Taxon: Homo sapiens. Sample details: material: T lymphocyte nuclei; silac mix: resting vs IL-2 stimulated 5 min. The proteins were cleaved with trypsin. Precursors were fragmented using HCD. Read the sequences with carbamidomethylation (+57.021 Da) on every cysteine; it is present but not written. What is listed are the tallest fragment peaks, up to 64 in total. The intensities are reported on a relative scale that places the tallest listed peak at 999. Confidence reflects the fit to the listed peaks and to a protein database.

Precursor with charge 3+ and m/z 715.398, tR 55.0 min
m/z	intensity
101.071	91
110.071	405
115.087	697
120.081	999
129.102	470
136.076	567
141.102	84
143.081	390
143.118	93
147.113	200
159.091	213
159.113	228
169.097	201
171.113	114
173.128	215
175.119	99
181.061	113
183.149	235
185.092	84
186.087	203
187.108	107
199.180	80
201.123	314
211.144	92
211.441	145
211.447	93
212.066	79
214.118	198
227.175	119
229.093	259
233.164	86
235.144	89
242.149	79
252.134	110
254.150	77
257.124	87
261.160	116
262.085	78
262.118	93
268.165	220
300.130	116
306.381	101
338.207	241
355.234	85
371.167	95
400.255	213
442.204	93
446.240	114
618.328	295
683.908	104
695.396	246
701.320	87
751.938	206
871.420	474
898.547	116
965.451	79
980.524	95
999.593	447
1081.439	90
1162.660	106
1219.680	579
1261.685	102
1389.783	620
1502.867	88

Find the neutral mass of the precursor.
The neutral mass is 2143.172 Da, from (m/z − 1.00728) × 3.

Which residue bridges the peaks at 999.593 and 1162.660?
Peak-to-peak difference 163.067; matches tyrosine (Y), residue mass 163.063.

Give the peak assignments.
imm(Q) at 101.071, a1 at 115.087, y1-H2O at 129.102, imm(Y) at 136.076, b1 at 143.081, y1 at 147.113, internal PGV at 254.150, b2 at 257.124, internal NNA at 300.130, b3 at 371.167, y4 at 400.255, b4 at 442.204, y13++ at 695.396, y14++ at 751.938, y8 at 898.547, y9 at 999.593, y10 at 1162.660, y11 at 1219.680, y13 at 1389.783, y14 at 1502.867

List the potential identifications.
[Carbamyl]-VNNASLIGLGYTQTLRPGVK
Confidence in the match: very high, 99%

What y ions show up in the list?
y1, y4, y8, y9, y10, y11, y13 and y14.

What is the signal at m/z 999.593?
m/z 999.593, ion y9, the last 9 residues (TQTLRPGVK), charge 1+.

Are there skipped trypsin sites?
None present.